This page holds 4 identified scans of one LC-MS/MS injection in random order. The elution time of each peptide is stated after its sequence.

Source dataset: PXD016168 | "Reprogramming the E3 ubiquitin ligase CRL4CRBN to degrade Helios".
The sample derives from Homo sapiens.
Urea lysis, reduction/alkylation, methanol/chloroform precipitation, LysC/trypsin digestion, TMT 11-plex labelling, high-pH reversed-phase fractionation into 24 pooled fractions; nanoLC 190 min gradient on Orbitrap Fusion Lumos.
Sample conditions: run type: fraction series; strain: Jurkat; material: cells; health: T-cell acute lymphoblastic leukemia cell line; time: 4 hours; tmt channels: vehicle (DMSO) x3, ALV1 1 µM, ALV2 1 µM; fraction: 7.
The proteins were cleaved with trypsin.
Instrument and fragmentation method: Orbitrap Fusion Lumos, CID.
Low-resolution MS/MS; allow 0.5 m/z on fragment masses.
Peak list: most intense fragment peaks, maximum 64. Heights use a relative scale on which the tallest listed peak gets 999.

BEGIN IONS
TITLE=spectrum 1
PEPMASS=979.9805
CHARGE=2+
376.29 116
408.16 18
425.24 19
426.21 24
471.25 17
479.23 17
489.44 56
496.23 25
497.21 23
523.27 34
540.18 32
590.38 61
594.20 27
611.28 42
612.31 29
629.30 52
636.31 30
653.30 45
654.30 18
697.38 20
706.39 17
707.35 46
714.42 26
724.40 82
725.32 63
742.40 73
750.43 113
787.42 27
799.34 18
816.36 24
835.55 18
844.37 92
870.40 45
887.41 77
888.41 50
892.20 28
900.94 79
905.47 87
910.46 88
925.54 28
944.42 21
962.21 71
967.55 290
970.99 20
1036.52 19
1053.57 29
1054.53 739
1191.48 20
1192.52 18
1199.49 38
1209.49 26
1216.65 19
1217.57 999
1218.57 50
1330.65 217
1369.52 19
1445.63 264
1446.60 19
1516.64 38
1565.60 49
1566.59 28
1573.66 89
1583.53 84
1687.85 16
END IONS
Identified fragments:
376.29  y1
489.44  y2
590.38  y3
750.43  y4
910.46  y5
967.55  y6
1054.53  y7
1217.57  y8
1330.65  y9
1445.63  y10
1516.64  y11
1573.66  y12
787.42  y12(2+)
844.37  y13(2+)
900.94  y14(2+)
944.42  y15(2+)
629.30  b7
742.40  b8
905.47  b9
1209.49  b12
1369.52  b13
1583.53  b15
1036.52  y7-H2O
1199.49  y8-H2O
425.24  b5-H2O
426.21  b5-NH3
496.23  b6-H2O
611.28  b7-H2O
724.40  b8-H2O
887.41  b9-H2O
1191.48  b12-H2O
1565.60  b15-H2O
970.99  prec-H2O(2+)
1218.57  y8 M+1
1446.60  y10 M+1
Leading candidate: ASLNGADIYSGC[Carbamidomethyl]C[Carbamidomethyl]TLK[TMT6plex] - 99%
tR = 80.5 min

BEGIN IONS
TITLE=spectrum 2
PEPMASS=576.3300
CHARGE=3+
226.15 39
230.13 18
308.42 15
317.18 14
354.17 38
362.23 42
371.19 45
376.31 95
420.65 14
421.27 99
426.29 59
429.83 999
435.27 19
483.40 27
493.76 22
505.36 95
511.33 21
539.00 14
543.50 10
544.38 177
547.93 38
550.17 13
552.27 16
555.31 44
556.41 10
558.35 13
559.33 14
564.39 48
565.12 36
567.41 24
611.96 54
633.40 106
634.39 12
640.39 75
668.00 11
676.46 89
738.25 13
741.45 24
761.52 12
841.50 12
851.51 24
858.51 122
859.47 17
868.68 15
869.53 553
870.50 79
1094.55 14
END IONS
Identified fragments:
376.31  y1
505.36  y2
633.40  y3
858.51  y5
429.83  y5(2+)
493.76  y6(2+)
544.38  y7(2+)
511.33  b3
640.39  b4
741.45  b5
371.19  b5(2+)
869.53  b6
547.93  b8(2+)
611.96  b9(2+)
676.46  b10(2+)
362.23  b5-H2O(2+)
851.51  b6-H2O
426.29  b6-H2O(2+)
483.40  a3
634.39  y3 M+1
859.47  y5 M+1
870.50  b6 M+1
Leading candidate: [TMT6plex]-PALETQPQQEK[TMT6plex] - 99%
tR = 41.1 min

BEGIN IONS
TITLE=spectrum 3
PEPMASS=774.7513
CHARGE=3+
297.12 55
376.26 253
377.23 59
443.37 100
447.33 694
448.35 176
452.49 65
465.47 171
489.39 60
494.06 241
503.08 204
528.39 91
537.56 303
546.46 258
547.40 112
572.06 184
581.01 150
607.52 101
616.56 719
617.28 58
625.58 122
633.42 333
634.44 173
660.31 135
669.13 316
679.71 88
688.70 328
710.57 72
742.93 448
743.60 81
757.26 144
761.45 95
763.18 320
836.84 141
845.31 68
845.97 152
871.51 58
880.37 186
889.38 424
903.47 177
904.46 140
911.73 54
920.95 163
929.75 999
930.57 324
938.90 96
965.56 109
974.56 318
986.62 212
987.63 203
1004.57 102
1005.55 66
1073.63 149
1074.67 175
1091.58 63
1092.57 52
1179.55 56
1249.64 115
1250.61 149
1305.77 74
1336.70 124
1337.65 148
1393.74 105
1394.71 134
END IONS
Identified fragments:
376.26  y1
447.33  y2
546.46  y3
633.42  y4
761.45  y5
465.47  y7(2+)
986.62  y8
1073.63  y9
537.56  y9(2+)
616.56  y11(2+)
710.57  y13(2+)
903.47  b7
452.49  b7(2+)
1004.57  b8
1091.58  b9
1249.64  b11
625.58  b11(2+)
1336.70  b12
669.13  b12(2+)
1393.74  b13
845.31  b16(2+)
889.38  b17(2+)
938.90  b18(2+)
528.39  y3-H2O
607.52  y11-H2O(2+)
581.01  b10-H2O(2+)
688.70  b13-H2O(2+)
929.75  y7 or b18-H2O(2+)
377.23  y1 M+1
448.35  y2 M+1
547.40  y3 M+1
634.44  y4 M+1
1005.55  b8 M+1
1092.57  b9 M+1
Leading candidate: [TMT6plex]-MADIGSVTSSASGPAQSVAK[TMT6plex] - 99%
tR = 102.2 min

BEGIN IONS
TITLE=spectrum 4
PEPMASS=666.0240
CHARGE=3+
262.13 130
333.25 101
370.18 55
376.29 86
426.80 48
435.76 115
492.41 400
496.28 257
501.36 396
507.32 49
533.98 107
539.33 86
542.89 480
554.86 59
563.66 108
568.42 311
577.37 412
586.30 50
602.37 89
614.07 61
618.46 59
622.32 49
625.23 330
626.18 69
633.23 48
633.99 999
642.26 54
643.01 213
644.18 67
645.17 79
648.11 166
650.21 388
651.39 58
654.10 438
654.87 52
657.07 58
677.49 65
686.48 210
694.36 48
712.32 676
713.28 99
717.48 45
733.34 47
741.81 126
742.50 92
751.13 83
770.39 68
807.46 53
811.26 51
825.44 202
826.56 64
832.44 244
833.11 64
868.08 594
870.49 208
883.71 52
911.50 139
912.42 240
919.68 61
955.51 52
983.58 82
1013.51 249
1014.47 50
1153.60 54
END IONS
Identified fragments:
262.13  y2
333.25  y3
496.28  y4
625.23  y5
712.32  y6
825.44  y7
912.42  y8
1013.51  y9
507.32  y9(2+)
563.66  y10(2+)
501.36  b3
742.50  b6
870.49  b7
435.76  b7(2+)
983.58  b8
492.41  b8(2+)
542.89  b9(2+)
586.30  b10(2+)
643.01  b11(2+)
686.48  b12(2+)
751.13  b13(2+)
832.44  b14(2+)
868.08  b15(2+)
911.50  b16(2+)
694.36  y6-H2O
807.46  y7-H2O
554.86  y10-H2O(2+)
370.18  b2-H2O
533.98  b9-H2O(2+)
1153.60  b10-H2O
577.37  b10-H2O(2+)
633.99  b11-H2O(2+)
677.49  b12-H2O(2+)
741.81  b13-H2O(2+)
626.18  y5 M+1
713.28  y6 M+1
826.56  y7 M+1
1014.47  y9 M+1
Leading candidate: [TMT6plex]-SALPSGQLTSLSEYASR - 99%
tR = 123.2 min